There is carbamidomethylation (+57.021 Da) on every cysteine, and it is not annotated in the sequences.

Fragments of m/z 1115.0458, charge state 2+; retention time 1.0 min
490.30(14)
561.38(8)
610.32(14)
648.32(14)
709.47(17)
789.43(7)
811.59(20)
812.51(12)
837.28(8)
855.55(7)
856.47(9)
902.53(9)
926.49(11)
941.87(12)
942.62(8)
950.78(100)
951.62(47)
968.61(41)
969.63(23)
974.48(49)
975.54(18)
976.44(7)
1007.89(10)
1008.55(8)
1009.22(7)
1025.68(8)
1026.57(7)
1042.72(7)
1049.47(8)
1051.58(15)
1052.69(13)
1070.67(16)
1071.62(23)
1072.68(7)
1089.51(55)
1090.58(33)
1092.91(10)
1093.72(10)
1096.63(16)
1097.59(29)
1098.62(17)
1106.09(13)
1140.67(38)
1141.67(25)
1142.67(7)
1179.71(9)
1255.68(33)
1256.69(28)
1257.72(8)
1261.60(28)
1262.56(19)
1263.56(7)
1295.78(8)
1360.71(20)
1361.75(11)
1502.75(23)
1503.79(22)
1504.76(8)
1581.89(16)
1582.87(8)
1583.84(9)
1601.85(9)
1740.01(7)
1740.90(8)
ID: TIDGGLAVK[+14.0157]VGDDYYSATQNK, probability 90%
Mods: methylation on K9
Chemical formula: C97H153N25O35
Calculated monoisotopic mass: 2228.0961 Da
Explained intensity: 66%
Measured neutral mass: 2228.077 Da
Labelled peaks: 950.78: y18^2 | 1089.51: y9 | 974.48: y8 | 968.61: b10 | 1140.67: b12 | 1090.58: y9 iso1 | 1255.68: b13 | 1261.60: y11 | 1256.69: b13 iso1 | 1141.67: b12 iso1 | 969.63: b10 iso1 | 1502.75: y13 | 1503.79: y13 iso1 | 811.59: y7 | 1360.71: y12 | 1262.56: y11 iso1 | 975.54: y8 iso1 | 709.47: b8-18 | 1581.89: b15 | 490.30: y4 | 648.32: y6 | 610.32: b7-18 | 1106.09: precursor-18^2 | 812.51: y7 iso1 | 1361.75: y12 iso1 | 1601.85: y14 | 1582.87: b15 iso1 | 1025.68: b11 | 561.38: y5 | 1740.90: b17 iso1 | 1740.01: b17

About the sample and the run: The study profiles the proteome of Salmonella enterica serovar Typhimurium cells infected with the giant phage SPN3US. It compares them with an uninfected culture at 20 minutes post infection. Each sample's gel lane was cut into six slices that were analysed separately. The digesting enzyme was trypsin. The instrument was LTQ Orbitrap Velos. MS2 resolution: low (0.5 m/z tolerance).